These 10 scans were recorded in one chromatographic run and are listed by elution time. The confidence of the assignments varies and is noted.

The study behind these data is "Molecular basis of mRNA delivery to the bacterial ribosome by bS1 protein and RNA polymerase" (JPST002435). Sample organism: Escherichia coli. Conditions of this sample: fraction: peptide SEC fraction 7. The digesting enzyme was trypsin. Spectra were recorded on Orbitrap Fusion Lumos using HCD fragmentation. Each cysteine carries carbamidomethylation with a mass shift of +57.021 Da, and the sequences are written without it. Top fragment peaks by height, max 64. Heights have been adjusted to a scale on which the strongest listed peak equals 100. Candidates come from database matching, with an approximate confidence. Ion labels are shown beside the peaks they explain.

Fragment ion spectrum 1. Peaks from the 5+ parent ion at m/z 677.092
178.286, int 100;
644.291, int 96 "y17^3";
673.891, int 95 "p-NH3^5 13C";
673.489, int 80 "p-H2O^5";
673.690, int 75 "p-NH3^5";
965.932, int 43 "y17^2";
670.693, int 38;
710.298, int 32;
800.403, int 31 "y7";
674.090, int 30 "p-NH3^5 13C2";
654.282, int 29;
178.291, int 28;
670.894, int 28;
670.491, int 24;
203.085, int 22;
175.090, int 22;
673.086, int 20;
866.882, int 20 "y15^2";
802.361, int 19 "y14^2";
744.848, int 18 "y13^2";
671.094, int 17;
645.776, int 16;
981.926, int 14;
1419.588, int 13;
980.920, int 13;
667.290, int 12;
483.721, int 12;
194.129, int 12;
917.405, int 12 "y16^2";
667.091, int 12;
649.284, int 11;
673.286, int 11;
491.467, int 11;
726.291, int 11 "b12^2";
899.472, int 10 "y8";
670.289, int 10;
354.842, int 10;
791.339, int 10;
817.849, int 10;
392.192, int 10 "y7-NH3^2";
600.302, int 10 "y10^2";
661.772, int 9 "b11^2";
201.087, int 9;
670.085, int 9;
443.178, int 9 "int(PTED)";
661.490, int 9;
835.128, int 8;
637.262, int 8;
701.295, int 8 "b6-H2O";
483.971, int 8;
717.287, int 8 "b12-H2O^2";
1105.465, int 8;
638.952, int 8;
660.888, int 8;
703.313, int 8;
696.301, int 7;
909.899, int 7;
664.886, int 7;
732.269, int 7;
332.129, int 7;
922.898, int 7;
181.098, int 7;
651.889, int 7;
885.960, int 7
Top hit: M(ox)AEENKW(ox)TDNAEPTEDSSDYHVTTSQHAR
Estimated confidence: 35%
Other contenders: something unlisted (prob. 65%)

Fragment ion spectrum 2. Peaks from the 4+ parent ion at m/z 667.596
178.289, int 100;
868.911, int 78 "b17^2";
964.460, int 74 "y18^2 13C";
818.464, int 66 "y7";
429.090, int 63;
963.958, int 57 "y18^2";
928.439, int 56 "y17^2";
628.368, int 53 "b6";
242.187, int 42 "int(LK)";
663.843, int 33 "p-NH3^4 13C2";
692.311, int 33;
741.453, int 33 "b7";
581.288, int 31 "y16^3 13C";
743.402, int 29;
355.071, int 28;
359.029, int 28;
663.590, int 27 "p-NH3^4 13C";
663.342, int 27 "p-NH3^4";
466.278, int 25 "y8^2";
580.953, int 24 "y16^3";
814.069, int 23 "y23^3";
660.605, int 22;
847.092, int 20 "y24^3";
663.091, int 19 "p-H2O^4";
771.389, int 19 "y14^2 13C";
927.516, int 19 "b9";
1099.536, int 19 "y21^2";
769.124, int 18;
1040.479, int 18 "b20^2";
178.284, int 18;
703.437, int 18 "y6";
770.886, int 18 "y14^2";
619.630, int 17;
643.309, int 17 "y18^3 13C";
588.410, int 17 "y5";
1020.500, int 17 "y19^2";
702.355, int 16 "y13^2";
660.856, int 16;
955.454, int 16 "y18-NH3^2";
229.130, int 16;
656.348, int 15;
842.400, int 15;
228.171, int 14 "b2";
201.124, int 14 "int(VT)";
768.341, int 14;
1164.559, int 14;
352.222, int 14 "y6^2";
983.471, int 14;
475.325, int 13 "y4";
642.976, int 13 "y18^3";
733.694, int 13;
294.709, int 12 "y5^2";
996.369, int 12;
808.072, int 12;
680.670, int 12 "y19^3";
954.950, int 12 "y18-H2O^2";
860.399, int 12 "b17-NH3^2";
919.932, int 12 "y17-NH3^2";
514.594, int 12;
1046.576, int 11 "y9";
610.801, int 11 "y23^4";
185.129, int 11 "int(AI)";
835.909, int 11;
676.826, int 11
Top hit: KVLESAIAN(deam)AEHNDGADIDDLKVTK
Estimated confidence: 98%
Other contenders: none
Modified residues: deamidation on N9; Formula: C113H187N31O43

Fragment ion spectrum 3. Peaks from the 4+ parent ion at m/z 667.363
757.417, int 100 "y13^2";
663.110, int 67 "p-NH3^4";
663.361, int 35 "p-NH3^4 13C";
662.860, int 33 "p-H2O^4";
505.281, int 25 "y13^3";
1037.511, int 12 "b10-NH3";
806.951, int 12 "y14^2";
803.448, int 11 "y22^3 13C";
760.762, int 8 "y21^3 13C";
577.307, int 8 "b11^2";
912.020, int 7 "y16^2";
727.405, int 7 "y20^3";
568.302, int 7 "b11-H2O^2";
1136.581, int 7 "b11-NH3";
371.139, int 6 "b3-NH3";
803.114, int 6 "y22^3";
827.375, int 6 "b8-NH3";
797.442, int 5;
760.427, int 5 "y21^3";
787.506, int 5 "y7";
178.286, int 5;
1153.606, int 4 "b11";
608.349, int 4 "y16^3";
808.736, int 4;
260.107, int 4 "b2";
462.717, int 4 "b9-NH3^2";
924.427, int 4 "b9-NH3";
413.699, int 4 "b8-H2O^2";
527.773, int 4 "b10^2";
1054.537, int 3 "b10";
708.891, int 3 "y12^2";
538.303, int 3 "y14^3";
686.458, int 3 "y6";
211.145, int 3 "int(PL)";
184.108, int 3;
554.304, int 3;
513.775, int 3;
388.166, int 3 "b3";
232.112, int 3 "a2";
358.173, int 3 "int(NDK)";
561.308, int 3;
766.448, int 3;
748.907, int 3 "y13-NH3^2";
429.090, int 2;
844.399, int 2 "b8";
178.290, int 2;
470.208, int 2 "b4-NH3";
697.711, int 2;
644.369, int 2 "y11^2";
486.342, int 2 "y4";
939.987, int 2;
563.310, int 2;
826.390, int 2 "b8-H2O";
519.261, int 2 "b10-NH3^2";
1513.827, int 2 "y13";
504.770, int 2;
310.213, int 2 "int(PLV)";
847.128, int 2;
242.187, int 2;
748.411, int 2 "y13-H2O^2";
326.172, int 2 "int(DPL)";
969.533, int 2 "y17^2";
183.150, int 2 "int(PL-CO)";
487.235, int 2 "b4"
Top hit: QMQVGGKDPLVPEE(me)NDKTTVIALR(me)
Estimated confidence: 50%
Other contenders: QMQVGGKDPLVPEEND(me)KTTVIALR(me) (prob. 25%); QMQVGGKDPLVPEENDK(me)TTVIALR(me) (prob. 10%); something unlisted (prob. 15%)

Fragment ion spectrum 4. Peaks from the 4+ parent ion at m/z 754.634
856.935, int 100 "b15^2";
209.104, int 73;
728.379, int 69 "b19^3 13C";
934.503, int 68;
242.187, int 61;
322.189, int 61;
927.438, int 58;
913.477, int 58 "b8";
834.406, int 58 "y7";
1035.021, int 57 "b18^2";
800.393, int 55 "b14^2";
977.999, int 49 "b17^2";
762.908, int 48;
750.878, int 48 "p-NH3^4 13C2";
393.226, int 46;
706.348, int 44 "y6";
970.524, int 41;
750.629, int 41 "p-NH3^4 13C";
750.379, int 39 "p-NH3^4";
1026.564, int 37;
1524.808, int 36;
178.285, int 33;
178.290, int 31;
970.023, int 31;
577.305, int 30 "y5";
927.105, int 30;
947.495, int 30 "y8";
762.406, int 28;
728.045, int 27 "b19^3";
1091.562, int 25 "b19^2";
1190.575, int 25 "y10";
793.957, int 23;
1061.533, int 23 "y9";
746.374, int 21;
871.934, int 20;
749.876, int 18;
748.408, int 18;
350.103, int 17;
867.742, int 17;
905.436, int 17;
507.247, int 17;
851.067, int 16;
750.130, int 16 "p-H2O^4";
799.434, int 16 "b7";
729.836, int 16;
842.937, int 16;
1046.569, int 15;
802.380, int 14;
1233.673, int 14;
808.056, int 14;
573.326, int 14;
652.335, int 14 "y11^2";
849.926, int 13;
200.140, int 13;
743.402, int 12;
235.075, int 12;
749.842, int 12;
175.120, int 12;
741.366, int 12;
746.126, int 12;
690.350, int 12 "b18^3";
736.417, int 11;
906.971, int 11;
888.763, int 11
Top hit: RAVIESE(me)NSAERDQLLENLQEGME(me)VK
Estimated confidence: 15%
Other contenders: RAVIE(me)SENSAERDQLLENLQEGME(me)VK (prob. 15%); R(me)AVIESENSAERDQLLENLQEGME(me)VK (prob. 5%); something unlisted (prob. 65%)

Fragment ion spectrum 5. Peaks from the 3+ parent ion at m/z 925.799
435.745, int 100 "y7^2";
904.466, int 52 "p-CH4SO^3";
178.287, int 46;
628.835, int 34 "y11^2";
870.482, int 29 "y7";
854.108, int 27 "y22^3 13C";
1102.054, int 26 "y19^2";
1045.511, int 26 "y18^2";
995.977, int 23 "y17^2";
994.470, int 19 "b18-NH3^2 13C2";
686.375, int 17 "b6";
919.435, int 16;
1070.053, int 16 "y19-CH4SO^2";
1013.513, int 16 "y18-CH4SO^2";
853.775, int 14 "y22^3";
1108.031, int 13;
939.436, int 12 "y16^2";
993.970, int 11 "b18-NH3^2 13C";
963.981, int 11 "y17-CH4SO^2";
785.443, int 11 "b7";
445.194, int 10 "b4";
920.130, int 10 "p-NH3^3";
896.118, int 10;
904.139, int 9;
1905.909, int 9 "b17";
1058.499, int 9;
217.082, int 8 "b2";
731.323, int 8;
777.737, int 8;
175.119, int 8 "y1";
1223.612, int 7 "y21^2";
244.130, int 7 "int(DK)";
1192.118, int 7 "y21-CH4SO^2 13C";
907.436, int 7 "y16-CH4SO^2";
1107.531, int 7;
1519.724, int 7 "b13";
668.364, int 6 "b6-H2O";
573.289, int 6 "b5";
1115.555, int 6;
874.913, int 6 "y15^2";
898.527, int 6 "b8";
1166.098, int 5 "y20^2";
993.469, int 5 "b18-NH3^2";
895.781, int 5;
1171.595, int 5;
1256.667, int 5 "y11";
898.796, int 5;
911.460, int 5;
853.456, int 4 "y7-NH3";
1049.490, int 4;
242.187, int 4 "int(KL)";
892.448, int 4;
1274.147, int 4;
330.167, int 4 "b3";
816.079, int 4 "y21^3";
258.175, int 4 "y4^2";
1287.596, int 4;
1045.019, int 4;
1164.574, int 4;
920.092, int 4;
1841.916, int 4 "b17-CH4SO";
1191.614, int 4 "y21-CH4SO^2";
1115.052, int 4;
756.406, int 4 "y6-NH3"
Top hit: TDLDKLVIEM(ox)ETN(deam)GTIDPEEAIRR
Estimated confidence: 98%
Other contenders: none
Modified residues: oxidation on M10 and deamidation on N13; Formula: C116H195N31O45S

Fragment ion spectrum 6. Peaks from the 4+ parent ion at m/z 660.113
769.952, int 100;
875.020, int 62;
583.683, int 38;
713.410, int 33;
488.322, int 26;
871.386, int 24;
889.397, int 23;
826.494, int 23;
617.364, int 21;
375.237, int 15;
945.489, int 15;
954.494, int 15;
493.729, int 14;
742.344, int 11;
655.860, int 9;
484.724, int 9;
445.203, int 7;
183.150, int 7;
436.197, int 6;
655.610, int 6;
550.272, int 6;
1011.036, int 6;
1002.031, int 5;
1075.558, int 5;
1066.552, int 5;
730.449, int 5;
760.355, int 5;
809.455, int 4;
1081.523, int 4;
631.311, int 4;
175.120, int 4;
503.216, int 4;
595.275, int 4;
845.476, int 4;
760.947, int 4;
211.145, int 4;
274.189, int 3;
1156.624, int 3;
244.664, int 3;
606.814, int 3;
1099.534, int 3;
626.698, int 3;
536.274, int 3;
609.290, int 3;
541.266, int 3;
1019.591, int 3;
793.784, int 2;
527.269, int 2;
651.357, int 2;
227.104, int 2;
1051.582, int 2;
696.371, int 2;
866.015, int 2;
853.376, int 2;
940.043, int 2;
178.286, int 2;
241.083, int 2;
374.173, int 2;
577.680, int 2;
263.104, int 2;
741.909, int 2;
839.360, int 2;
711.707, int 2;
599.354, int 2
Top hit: no peptide assigned

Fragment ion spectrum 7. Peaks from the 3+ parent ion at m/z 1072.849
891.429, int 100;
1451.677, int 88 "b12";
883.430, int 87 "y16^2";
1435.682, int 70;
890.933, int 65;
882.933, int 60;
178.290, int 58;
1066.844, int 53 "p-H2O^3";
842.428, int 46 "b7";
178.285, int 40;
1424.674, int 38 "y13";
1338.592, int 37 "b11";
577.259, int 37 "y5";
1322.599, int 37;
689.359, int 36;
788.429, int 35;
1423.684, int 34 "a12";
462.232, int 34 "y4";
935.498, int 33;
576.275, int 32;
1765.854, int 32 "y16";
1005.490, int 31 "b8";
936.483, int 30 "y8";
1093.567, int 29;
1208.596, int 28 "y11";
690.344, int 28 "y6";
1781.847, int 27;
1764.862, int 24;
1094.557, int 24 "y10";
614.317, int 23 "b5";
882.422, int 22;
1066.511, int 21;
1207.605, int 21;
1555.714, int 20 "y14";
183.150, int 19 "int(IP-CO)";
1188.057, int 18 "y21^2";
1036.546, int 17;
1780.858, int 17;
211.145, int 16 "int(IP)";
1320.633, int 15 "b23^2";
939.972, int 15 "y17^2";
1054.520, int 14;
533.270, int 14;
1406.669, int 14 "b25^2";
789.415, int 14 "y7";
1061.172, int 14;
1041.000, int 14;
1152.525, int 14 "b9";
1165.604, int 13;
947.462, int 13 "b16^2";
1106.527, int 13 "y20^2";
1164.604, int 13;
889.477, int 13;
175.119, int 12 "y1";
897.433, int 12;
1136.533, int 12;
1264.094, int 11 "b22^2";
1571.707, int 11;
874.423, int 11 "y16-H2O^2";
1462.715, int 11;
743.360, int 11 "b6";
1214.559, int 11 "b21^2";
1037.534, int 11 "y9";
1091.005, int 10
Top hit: DIKEQEVYM(ox)GEIPLMTDNGTFVIN(deam)GTER
Estimated confidence: 65%
Other contenders: DIKEQEVYMGEIPLM(ox)TDN(deam)GTFVINGTER (prob. 15%); DIKEQEVYMGEIPLM(ox)TDNGTFVIN(deam)GTER (prob. 15%)

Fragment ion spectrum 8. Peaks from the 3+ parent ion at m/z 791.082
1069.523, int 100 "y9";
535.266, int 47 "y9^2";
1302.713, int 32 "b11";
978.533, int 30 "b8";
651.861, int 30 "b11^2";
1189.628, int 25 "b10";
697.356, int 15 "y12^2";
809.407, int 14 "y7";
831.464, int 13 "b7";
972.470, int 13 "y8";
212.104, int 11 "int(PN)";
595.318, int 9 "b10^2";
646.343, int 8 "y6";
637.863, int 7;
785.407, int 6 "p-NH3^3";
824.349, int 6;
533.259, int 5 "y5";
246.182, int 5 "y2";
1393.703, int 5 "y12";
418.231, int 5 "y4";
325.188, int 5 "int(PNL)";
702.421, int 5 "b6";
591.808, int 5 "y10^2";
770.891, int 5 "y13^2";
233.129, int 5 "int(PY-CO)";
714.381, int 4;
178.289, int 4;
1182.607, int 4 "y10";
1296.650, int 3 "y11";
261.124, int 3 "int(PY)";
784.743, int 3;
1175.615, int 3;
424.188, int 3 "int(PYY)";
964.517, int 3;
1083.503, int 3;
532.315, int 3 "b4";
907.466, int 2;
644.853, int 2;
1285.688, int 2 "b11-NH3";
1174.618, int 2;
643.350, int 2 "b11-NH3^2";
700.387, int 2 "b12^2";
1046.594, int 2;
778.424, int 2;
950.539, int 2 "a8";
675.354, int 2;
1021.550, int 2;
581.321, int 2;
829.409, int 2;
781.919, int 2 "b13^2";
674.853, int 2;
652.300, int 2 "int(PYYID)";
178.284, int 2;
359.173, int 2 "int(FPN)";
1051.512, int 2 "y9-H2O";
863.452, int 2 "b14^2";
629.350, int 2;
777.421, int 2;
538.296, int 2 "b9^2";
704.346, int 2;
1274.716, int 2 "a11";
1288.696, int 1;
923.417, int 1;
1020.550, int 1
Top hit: KFE(me)LGLEFPNLPYYIDGDVK
Estimated confidence: 80%
Other contenders: K(me)FELGLEFPNLPYYIDGDVK (prob. 10%)

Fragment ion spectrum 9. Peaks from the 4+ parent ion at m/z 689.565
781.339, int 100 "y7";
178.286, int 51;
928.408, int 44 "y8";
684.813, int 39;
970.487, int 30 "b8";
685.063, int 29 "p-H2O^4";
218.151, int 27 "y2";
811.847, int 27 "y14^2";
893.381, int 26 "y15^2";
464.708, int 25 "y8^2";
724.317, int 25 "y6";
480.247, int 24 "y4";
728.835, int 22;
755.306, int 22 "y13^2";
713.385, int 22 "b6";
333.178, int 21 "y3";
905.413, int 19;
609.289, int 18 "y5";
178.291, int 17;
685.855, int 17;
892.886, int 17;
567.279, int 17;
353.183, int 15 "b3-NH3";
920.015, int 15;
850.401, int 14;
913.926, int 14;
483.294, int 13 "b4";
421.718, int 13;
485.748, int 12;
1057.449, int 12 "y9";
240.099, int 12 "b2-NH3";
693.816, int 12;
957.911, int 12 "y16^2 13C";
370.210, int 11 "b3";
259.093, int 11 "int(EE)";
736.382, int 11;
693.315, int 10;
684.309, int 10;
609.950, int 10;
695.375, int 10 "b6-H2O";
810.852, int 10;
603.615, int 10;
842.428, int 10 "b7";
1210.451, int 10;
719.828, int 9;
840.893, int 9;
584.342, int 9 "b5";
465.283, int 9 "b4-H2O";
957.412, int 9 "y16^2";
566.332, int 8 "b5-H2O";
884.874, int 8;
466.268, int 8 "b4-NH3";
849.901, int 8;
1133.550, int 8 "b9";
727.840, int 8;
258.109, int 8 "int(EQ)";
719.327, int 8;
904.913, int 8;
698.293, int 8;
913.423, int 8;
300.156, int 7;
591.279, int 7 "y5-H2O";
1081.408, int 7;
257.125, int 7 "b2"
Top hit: QQILTEEQYLDALEEFGDEFDAK with an aluminium ion in place of three protons (+23.958 Da) (unlocalised)
Estimated confidence: 90%
Other contenders: none

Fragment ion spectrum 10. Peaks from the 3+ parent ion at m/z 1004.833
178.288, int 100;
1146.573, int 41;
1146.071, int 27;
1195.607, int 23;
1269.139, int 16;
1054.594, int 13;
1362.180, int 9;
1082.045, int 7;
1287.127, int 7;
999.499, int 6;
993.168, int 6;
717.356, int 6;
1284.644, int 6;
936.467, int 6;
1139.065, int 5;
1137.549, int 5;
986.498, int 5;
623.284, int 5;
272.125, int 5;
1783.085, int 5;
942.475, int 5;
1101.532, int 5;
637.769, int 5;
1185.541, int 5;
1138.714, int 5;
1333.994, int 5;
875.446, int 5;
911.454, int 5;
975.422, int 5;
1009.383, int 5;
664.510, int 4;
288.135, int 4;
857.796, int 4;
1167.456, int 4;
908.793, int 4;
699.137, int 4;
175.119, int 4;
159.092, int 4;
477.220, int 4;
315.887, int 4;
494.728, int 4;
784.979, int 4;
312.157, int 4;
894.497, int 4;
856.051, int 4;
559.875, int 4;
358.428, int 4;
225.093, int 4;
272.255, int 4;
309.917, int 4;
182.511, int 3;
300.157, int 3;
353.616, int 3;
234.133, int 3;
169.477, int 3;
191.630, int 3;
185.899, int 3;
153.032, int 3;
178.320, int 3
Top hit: unassigned